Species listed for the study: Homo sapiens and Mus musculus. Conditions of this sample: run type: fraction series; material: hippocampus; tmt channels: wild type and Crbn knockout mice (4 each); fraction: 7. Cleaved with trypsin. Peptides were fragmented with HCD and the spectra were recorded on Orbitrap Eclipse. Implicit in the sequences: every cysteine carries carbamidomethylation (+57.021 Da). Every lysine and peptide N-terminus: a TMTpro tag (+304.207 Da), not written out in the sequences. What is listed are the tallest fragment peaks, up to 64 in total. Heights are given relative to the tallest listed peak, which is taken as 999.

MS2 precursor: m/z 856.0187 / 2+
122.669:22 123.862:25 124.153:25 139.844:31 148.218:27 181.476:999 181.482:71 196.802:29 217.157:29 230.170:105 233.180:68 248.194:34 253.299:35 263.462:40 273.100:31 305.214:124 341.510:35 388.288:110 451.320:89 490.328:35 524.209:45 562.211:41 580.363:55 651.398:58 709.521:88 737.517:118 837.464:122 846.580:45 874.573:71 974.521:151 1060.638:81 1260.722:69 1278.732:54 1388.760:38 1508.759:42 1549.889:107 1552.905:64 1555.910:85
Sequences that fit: {"KHGEAEK": 0.95}
PTMs: only the fixed ones | Monoisotopic mass: 1710.0246 Da | Precursor mass error: -1.0 ppm | Matched intensity: 32% | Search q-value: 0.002 | Precursor neutral mass: 1710.023 Da
Peak annotations:
122.669 22 ?
123.862 25 ?
124.153 25 ?
139.844 31 ?
148.218 27 ?
181.476 999 ?
181.482 71 ?
196.802 29 ?
217.157 29 ?
230.170 105 ?
233.180 68 ?
248.194 34 ?
253.299 35 ?
263.462 40 ?
273.100 31 ?
305.214 124 whole tag
341.510 35 ?
388.288 110 ?
451.320 89 y1
490.328 35 ?
524.209 45 ?
562.211 41 ?
580.363 55 y2
651.398 58 y3
709.521 88 a1
737.517 118 b1
837.464 122 y5
846.580 45 a2
874.573 71 b2
974.521 151 y6
1060.638 81 b4
1260.722 69 b6
1278.732 54 ?
1388.760 38 ?
1508.759 42 ?
1549.889 107 ?
1552.905 64 ?
1555.910 85 ?